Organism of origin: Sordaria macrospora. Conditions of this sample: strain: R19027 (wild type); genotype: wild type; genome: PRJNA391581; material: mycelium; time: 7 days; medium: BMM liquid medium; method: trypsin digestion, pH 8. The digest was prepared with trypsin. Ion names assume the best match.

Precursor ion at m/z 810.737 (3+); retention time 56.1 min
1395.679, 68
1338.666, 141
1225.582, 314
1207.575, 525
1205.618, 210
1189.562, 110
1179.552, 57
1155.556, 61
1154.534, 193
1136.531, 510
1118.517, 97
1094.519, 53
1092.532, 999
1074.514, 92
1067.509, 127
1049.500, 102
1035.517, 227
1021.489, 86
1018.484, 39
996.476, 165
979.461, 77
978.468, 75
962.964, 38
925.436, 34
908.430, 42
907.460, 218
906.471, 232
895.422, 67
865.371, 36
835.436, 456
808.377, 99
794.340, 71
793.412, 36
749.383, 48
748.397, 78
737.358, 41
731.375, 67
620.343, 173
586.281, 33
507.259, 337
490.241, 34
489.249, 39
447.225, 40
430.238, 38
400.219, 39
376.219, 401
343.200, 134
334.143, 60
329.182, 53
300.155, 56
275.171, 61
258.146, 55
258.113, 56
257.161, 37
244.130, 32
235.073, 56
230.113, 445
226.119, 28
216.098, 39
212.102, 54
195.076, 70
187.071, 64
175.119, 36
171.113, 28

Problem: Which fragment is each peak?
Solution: y2 = 275.171; y3 = 376.219; y4 = 507.259; y5 = 620.343; y6 = 748.397; y7 = 835.436; y8 = 906.471; y9 = 1035.517; y10 = 1092.532; y11 = 1205.618; b2 = 230.113; b3 = 343.200; b7 = 737.358; b9 = 895.422; b10 = 996.476; b11 = 1067.509; b12 = 1154.534; b13 = 1225.582; b14 = 1338.666; b15 = 1395.679; y2-H2O = 257.161; y2-NH3 = 258.146; y4-H2O = 489.249; y6-NH3 = 731.375; y9-NH3 = 1018.484; y10-H2O = 1074.514; b2-H2O = 212.102; b10-H2O = 978.468; b11-H2O = 1049.500; b12-H2O = 1136.531; b13-H2O = 1207.575; internal LG = 171.113; internal DA = 187.071; internal SQ = 216.098; internal IDA = 300.155; internal SQL = 329.182; internal ASQL = 400.219

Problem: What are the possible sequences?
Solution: TQIDAAHASTASALGEASQLMTQK (confidence 99%)

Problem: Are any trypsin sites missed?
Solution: Zero missed sites.

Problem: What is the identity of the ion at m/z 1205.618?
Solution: The peak at m/z 1205.618 is assigned to y11, which represents the last 11 residues (LGEASQLMTQK), charge 1+.

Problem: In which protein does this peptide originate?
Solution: Conserved oligomeric Golgi complex subunit 6 (SMACR_08311, A0A8S8ZN61), residues 129 to 152.

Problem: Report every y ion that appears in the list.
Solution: y2, y3, y4, y5, y6, y7, y8, y9, y10 and y11.